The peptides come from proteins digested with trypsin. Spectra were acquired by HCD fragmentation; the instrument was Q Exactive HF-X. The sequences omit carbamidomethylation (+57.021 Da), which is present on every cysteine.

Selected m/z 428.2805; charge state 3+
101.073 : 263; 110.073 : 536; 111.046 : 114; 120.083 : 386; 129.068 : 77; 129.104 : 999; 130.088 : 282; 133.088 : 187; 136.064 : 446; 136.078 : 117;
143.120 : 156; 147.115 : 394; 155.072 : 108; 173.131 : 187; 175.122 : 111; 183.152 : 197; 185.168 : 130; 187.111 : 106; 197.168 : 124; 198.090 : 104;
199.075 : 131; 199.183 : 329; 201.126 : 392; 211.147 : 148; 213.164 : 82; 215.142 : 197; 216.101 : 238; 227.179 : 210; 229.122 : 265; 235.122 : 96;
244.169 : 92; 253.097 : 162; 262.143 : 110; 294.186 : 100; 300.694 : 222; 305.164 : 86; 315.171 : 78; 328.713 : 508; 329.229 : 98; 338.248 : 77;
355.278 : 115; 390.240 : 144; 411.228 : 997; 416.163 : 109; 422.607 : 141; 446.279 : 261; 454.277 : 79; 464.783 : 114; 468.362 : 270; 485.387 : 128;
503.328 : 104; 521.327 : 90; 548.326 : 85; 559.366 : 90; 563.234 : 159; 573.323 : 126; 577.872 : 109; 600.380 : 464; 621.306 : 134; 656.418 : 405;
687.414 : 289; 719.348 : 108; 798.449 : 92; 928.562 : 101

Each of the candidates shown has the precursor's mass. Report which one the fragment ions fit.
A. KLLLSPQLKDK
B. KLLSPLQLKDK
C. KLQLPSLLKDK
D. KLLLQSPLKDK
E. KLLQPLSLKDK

D, namely KLLLQSPLKDK. Match counts for b and y ions: 9 for A, 8 for B, 6 for C, 12 for D and 8 for E.

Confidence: 0.99
Ion assignments: immonium Q 101.073 | y1-H2O 129.104 | y1-NH3 130.088 | y1 147.115 | y3-NH3(2+) 187.111 | y2 262.143 | y5(2+) 300.694 | b3-NH3 338.248 | b3 355.278 | y3 390.240 | parent-NH3(3+) 422.607 | y8(2+) 464.783 | b4 468.362 | y4 503.328 | y9(2+) 521.327 | y10(2+) 577.872 | y5 600.380 | y6 687.414 | y7-NH3 798.449 | y8 928.562